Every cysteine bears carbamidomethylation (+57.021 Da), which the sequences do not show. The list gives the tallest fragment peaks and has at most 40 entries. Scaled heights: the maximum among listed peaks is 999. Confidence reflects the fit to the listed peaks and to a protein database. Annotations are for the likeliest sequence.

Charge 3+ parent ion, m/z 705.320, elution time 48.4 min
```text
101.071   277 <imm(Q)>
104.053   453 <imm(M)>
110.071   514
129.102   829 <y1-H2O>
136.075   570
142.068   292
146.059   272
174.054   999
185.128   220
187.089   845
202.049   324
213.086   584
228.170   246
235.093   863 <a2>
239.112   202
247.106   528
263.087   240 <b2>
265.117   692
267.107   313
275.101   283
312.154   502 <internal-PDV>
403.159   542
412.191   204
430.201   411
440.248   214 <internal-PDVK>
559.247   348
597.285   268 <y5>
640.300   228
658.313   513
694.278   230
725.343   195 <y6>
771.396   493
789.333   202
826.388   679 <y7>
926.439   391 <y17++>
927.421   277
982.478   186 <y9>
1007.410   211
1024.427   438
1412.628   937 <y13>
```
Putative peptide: MMPDVKPDMSGVTQFDSTK, probability 0.90
Modified residues: none
Theoretical neutral mass: 2112.9530 Da
Intensity explained: 35%
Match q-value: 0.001
Protein match: Microtubule-associated protein futsch-like (LOC116298974, A0A6P8ICI1)
Location: 117-135
Neutral mass: 2112.938 Da
Order not fixed by the main ion series: P3-K6, P7-S10, G11-V12, F15-K19

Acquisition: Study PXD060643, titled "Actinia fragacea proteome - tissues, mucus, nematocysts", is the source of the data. Taxon: Actinia fragacea. Digestion enzyme: trypsin. The peptide ions were fragmented by HCD; the mass spectrometer was Q Exactive HF.